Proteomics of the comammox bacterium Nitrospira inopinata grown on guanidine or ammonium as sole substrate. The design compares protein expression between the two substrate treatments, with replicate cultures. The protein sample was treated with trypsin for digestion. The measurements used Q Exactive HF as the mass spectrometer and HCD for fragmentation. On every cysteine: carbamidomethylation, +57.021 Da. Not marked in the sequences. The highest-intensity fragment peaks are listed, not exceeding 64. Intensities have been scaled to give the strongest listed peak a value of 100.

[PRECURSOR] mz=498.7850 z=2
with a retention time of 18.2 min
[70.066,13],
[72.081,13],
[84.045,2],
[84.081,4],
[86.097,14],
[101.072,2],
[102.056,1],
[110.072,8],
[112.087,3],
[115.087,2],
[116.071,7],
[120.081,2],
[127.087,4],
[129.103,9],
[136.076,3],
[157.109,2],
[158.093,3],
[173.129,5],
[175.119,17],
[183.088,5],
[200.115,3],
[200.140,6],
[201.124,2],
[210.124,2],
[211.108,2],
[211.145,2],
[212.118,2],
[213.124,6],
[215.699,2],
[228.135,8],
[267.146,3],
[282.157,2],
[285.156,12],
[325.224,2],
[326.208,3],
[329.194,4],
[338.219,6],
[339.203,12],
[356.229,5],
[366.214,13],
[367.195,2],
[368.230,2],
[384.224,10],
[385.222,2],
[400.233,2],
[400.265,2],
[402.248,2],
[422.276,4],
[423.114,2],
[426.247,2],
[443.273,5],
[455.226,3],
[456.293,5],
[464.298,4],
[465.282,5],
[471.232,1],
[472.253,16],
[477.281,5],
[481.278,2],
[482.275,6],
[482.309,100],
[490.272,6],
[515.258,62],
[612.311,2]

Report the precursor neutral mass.
Take the m/z, subtract 1.00728, multiply what remains by 2, and you get 995.555 Da.

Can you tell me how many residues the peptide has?
The peptide has 8 residues.

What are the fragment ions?
ion	m/z
y(1) +R	175.12
y(4) +PPL	482.31
b(1) +[Carbamyl]-R	200.12
b(3) +VT	400.23
b(4) +D	515.26
b(5) +P	612.31
y(1)-H2O	157.11
y(1)-NH3	158.09
y(3)-NH3	368.23
y(4)-H2O	464.30
y(4)-NH3	465.28
b(2)-NH3	282.16
precursor-NH3 2+	490.27
internal VT-CO	173.13
internal VT	201.12
internal PL	211.15
immonium P	70.07
immonium V	72.08
immonium L/I	86.10
immonium R-NH3	112.09

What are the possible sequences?
* [Carbamyl]-RVTDPPLR (highly likely)

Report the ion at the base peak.
m/z 482.309 = y(4); the last 4 residues (PPLR), charge 1+.